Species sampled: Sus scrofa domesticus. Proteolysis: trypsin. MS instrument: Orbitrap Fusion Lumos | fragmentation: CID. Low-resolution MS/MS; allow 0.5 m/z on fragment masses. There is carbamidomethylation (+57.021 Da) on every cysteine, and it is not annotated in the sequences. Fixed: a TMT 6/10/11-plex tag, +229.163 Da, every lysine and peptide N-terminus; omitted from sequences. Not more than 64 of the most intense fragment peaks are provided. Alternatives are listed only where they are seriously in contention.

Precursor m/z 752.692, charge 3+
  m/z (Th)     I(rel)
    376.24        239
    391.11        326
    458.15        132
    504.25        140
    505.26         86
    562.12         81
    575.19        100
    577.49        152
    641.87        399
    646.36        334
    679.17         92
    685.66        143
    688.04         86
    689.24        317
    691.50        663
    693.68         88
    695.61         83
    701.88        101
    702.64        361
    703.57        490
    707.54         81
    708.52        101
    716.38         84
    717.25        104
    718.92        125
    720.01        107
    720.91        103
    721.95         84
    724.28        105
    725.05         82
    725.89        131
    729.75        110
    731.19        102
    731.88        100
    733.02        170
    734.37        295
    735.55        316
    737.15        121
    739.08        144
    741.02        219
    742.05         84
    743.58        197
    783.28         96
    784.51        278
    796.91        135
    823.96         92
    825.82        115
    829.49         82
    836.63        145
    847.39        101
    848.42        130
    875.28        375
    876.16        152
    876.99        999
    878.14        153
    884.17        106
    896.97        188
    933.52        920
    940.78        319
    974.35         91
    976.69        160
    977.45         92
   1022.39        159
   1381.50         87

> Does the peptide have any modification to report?
No.

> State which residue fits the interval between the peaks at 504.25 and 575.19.
Taking the difference yields 70.94, in agreement with alanine (A), residue mass 71.04.

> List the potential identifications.
1. AEQMFGEMEVWNAISER 0.99

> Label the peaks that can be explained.
876.99: b13++, 933.52: b14++, 691.50: b10++, 641.87: b9++, 875.28: y7, 391.11: y3, 689.24: y6 or b4, 784.51: y13++ or b11++, 1022.39: b7, 577.49: b8++, 876.16: y7 13C, 504.25: y4, 701.88: y12-H2O++, 575.19: y5, 974.35: y8, 1381.50: b10

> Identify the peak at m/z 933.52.
m/z 933.52 represents b14++, namely the first 14 residues (AEQMFGEMEVWNAI), charge 2+.